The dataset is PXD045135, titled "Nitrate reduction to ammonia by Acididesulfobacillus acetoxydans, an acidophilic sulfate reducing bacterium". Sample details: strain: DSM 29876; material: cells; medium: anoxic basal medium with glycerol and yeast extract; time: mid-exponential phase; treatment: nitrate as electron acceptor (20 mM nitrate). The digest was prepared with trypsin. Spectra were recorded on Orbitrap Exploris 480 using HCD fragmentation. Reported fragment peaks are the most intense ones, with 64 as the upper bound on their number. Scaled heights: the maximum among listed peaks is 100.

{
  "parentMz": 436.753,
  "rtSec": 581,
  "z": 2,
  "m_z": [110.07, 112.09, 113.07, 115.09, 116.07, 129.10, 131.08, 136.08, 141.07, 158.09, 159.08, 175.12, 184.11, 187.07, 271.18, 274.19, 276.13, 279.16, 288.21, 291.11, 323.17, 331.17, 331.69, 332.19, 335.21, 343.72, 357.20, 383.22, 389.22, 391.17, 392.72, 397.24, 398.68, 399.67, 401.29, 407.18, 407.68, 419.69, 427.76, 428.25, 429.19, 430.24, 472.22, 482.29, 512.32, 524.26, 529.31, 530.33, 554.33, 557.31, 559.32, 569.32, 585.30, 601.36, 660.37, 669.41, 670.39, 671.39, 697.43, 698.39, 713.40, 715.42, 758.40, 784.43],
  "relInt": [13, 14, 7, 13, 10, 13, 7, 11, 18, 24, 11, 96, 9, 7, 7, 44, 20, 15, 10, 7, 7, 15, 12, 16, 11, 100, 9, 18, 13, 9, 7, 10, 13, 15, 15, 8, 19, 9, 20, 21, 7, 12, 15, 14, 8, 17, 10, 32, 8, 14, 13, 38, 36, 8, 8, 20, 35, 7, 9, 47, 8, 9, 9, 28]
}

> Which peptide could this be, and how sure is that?
REGELIR
Probability: 0.90

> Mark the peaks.
  112.09 imm. R-NH3
  158.09 y1-NH3
  175.12 y1
  271.18 y2-NH3
  288.21 y2
  401.29 y3
  472.22 b4
  512.32 y4-H2O
  530.33 y4
  557.31 a5
  585.30 b5
  670.39 a6
  698.39 b6